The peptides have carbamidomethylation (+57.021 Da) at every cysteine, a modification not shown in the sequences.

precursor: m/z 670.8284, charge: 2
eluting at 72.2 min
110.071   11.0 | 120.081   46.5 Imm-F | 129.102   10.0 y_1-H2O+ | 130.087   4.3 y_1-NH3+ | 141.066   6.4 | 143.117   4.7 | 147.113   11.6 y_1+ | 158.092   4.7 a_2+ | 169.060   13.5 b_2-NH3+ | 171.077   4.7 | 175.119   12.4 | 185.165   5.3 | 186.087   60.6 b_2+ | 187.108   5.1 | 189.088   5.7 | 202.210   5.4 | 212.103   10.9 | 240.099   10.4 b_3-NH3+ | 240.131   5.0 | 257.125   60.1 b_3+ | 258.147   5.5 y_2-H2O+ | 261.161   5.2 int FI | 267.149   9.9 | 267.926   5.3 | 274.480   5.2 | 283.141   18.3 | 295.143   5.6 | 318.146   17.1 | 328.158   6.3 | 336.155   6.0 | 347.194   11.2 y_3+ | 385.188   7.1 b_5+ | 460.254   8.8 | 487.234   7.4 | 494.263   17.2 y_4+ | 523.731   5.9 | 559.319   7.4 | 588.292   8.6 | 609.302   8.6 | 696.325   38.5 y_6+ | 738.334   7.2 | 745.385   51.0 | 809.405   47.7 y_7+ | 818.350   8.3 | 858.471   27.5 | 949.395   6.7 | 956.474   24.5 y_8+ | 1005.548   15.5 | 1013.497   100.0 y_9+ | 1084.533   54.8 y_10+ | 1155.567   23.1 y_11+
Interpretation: ANAAGFISDFAEK, 0.99
Modified residues: none; Molecular formula: C60H89N15O20; Monoisotopic mass: 1339.6408 Da; Precursor error: +1.1 ppm; Matched intensity: 64%; Taxon: Toxoplasma gondii; Order taken from the database: A1-N2, S8-D9, A11-E12

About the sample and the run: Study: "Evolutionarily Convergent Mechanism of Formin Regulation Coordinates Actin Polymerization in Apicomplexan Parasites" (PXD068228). The biological source of the sample is Toxoplasma gondii ME49. Experimental condition: strain: ME49; extract: in-gel tryptic digest. The peptides come from proteins digested with trypsin. MS used: Orbitrap Eclipse.